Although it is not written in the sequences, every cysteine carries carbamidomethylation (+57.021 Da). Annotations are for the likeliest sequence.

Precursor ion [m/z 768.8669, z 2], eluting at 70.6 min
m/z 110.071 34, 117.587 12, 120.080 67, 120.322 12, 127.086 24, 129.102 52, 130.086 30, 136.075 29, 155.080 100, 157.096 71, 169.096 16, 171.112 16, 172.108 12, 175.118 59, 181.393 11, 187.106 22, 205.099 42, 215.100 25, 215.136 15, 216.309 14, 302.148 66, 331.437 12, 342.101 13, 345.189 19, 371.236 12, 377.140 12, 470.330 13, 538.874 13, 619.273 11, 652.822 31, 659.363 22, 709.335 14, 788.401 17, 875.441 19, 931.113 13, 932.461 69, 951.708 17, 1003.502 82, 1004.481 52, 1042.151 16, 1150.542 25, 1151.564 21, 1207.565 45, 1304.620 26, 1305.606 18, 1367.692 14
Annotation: y1 +R 175.12 | y5 659.36 | y7 +SE 875.44 | y8 +G 932.46 | y9 +A 1003.50 | y12^2+ +PGF 652.82 | y13-H2O^2+ 709.34 | a2 205.10 | a3 302.15 | immonium F 120.08
Proposed peptide: TMPGFAGSEEELLR
Confidence: almost certain, 99%
Mods: none; Calculated monoisotopic mass: 1535.7290 Da; Mass error: -6.3 ppm; Matched intensity: 35%; Backbone bonds with an ion: 6 of 13; Organism: Nitrospira moscoviensis; Neutral mass: 1535.719 Da

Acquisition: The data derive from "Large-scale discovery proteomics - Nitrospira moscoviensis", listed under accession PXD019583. The sample comes from Nitrospira moscoviensis. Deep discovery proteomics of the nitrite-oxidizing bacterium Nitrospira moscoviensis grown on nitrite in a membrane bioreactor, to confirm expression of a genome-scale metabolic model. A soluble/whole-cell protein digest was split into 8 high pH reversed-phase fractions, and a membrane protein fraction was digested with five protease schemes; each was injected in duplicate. Peptides were produced with trypsin as the protease. Acquisition instrument: Q Exactive.